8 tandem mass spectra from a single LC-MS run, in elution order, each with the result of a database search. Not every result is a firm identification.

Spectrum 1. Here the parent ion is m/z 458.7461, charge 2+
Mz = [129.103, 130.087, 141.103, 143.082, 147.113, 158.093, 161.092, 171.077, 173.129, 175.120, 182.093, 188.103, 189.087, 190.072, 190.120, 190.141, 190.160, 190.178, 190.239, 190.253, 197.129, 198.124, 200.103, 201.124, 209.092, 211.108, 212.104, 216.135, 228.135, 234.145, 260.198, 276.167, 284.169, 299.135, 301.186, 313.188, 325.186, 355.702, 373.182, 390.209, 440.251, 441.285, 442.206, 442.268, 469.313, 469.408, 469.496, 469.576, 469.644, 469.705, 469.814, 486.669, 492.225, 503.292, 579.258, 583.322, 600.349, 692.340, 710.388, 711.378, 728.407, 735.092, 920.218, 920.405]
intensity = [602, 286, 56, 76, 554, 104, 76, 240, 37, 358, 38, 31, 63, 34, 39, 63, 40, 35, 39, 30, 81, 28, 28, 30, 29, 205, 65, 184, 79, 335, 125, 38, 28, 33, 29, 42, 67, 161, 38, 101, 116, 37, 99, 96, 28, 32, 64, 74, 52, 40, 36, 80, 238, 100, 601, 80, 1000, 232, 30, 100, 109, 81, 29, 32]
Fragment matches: 600.35: y5; 175.12: y1; 171.08: b2-H2O; 355.70: y6-H2O++; 440.25: TQPL internal; 728.41: y6; 158.09: y1-NH3; 390.21: y3; 503.29: y4; 711.38: y6-NH3; 583.32: y5-NH3; 161.09: a2; 325.19: PLN internal; 189.09: b2; 373.18: y3-NH3; 276.17: y2; 299.14: b3-H2O; 710.39: y6-H2O
Candidates: {"STQPLNTR": "near certain, 99%"}

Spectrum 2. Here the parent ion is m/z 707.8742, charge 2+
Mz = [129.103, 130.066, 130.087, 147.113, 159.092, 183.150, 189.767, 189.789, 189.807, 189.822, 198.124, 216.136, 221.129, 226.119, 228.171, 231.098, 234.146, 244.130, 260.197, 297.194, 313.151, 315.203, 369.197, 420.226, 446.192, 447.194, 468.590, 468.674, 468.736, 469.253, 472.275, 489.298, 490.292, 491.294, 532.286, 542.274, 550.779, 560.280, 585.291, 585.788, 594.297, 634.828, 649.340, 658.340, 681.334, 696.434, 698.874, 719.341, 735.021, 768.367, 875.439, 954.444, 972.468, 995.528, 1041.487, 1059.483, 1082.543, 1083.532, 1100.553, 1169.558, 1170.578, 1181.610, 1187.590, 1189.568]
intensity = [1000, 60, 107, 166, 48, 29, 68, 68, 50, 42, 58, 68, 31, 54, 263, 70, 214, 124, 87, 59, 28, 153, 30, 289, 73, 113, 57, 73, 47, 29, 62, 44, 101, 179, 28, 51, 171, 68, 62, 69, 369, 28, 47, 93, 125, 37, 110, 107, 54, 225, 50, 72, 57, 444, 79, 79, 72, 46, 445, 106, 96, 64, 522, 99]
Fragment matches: 129.10: y1-H2O; 1187.59: y10; 1100.55: y9; 995.53: b9; 594.30: y10++; 420.23: y3; 228.17: b2; 234.15: y2; 550.78: y9++; 147.11: y1; 315.20: b3; 681.33: PQRPSD internal; 698.87: p-H2O++; 130.09: y1-NH3; 719.34: y6; 658.34: y11++; 1082.54: y9-H2O; 585.79: y10-NH3++; 216.14: y2-H2O; 1181.61: b10; 585.29: y10-H2O++; 297.19: b3-H2O; 198.12: PQ-CO internal; 226.12: PQ internal; 875.44: y7; 159.09: immonium W; 649.34: y11-H2O++; 1083.53: y9-NH3; 469.25: SPQR internal; 313.15: SPQ internal; 634.83: b11++
Candidates: {"VKSPQRPSDWSK": "near certain, 99%"}

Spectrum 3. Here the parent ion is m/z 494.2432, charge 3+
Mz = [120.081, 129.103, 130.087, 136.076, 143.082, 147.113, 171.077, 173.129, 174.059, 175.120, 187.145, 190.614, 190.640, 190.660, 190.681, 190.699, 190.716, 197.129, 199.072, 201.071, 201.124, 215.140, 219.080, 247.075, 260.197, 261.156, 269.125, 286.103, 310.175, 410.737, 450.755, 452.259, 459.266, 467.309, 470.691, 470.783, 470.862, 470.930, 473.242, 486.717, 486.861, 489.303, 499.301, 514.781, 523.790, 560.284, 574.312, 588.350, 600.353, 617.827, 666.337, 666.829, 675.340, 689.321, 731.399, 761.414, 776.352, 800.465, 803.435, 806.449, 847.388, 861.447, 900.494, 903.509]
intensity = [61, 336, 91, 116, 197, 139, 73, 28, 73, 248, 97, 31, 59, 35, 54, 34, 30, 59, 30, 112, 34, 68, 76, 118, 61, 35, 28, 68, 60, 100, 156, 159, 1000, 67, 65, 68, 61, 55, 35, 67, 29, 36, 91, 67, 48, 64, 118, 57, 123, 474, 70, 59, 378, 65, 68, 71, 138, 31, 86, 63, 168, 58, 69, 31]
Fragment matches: 617.83: y10++; 675.34: y11++; 129.10: y1-H2O; 147.11: y1; 574.31: y9++; 247.08: b2; 130.09: y1-NH3; 219.08: a2; 666.34: y11-H2O++; 120.08: immonium F; 666.83: y11-NH3++
Candidates: {"MDSPFLELWQSK": "likely, 70%", "none of these": "long shot, 30%"}

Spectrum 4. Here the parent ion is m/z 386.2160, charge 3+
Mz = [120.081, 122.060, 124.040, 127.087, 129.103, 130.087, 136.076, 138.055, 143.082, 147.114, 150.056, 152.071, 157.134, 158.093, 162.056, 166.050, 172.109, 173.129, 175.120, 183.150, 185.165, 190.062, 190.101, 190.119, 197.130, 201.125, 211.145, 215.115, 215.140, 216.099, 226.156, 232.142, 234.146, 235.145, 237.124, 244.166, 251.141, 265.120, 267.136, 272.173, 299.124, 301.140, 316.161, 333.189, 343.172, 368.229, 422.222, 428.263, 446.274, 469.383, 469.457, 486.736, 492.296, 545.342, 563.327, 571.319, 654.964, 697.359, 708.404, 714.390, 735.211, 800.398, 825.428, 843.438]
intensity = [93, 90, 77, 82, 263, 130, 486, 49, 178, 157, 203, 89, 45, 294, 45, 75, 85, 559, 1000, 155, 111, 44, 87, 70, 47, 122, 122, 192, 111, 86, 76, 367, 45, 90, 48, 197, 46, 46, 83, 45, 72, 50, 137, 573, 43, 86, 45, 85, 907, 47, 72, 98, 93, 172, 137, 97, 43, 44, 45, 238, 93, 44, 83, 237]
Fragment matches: 173.13: a2; 129.10: y1-H2O; 714.39: y6; 843.44: y7; 244.17: y2; 147.11: y1; 130.09: y1-NH3; 201.13: b2; 825.43: y7-H2O; 226.16: y2-H2O; 422.22: y7++
Candidates: {"LSLEGERQPK": "near certain, 99%"}

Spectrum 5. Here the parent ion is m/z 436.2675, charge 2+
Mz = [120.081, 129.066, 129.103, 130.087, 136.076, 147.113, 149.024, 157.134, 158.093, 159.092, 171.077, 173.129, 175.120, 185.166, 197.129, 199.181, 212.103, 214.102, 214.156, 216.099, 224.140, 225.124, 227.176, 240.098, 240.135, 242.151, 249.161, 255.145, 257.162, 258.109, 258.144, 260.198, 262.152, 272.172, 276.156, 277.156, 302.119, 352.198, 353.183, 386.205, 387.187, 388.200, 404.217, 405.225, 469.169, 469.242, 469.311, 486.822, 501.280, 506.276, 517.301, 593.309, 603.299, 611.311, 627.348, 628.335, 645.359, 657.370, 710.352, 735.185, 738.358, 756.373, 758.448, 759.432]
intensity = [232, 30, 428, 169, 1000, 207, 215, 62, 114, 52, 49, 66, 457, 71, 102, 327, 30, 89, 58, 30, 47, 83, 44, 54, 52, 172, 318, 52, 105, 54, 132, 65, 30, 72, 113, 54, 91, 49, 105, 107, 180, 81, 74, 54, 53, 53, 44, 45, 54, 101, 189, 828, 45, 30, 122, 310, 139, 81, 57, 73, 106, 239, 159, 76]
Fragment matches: 129.10: y1-H2O; 199.18: a2; 628.34: y5-NH3; 147.11: y1; 517.30: y4; 387.19: y3-NH3; 130.09: y1-NH3; 758.45: y6; 645.36: y5; 258.14: y2-H2O; 627.35: y5-H2O; 276.16: y2; 386.21: y3-H2O; 404.22: y3; 227.18: b2
Candidates: {"ILQLQEK": "near certain, 99%"}

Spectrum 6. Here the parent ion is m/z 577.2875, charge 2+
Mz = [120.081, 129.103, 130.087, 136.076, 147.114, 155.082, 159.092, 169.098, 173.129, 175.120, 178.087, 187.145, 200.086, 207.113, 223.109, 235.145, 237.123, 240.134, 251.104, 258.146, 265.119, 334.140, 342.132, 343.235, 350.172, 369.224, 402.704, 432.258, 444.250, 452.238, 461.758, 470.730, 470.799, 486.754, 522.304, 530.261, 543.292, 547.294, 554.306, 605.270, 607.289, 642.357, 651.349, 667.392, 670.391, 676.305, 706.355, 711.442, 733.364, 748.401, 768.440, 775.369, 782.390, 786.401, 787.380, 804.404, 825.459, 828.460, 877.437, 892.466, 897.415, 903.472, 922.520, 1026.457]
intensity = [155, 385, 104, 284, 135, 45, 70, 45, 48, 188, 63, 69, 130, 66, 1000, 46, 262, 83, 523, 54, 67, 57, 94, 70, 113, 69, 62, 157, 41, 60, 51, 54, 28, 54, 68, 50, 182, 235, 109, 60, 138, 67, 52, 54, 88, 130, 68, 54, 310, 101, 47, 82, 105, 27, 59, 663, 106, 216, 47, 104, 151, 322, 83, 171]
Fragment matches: 223.11: a2; 804.40: y6; 251.10: b2; 129.10: y1-H2O; 903.47: y7; 733.36: y5; 136.08: immonium Y; 432.26: y3; 607.29: b5; 147.11: y1; 350.17: b3; 130.09: y1-NH3; 159.09: immonium W; 402.70: y6++; 452.24: y7++; 787.38: y6-NH3; 258.15: y2-H2O; 530.26: y4-NH3; 786.40: y6-H2O
Candidates: {"SYVAWDREK": "near certain, 99%"}

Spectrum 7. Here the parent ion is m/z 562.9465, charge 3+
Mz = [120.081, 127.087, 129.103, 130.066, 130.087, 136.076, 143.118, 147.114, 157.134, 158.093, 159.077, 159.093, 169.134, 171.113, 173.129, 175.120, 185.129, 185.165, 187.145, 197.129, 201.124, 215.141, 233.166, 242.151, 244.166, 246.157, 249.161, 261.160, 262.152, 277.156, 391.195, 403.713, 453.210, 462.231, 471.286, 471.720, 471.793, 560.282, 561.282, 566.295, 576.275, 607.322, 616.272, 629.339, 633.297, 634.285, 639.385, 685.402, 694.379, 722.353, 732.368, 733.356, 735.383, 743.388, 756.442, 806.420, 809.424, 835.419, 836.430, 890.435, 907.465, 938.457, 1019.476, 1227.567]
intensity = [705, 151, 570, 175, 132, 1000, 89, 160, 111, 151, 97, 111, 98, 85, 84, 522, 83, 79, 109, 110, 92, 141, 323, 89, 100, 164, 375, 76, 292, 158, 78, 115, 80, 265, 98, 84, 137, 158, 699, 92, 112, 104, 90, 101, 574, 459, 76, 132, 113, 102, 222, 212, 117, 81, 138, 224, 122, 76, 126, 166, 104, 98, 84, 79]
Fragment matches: 136.08: immonium Y; 120.08: immonium F; 175.12: y1; 233.17: a2; 158.09: y1-NH3; 809.42: y6; 694.38: y5; 938.46: y7; 566.30: y4; 453.21: y3; 1227.57: y10; 261.16: b2
Candidates: {"FLAQGTMEDKIYDR": "near certain, 99%"}

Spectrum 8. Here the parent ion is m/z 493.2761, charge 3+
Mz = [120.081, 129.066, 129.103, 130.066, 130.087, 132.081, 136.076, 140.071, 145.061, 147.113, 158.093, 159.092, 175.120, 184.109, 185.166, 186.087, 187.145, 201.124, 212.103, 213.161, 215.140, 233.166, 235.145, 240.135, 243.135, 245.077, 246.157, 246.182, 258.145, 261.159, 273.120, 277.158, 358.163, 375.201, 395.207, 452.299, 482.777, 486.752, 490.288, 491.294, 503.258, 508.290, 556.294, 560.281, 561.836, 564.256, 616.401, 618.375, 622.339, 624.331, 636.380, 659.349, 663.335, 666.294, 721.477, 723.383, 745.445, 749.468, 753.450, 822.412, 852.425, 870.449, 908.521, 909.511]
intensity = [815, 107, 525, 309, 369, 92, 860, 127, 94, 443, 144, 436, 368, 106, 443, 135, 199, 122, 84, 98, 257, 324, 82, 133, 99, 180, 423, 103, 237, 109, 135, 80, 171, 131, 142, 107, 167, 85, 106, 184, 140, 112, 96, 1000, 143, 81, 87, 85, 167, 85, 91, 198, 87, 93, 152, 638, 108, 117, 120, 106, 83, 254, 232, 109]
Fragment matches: 560.28: b9++; 136.08: immonium Y; 129.10: y1-H2O; 147.11: y1; 185.17: a2; 130.09: y1-NH3; 908.52: y7; 358.16: IED internal; 745.45: y6; 246.18: y2; 213.16: b2; 616.40: y5; 486.75: b8-H2O++; 624.33: y10-H2O++
Candidates: {"VIEDIYEKEIVK": "near certain, 99%"}

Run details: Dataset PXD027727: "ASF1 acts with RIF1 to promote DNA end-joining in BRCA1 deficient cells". The origin of the sample is Homo sapiens. The sample: strain: HEK293T; material: cells; genotype: SFB tag knock-in at endogenous RIF1 N-terminus; treatment: bait: SFB-RIF1; extract: chromatin fraction, tandem affinity purification. Digestion was done with trypsin. Spectra were acquired by HCD fragmentation; the instrument was Q Exactive HF.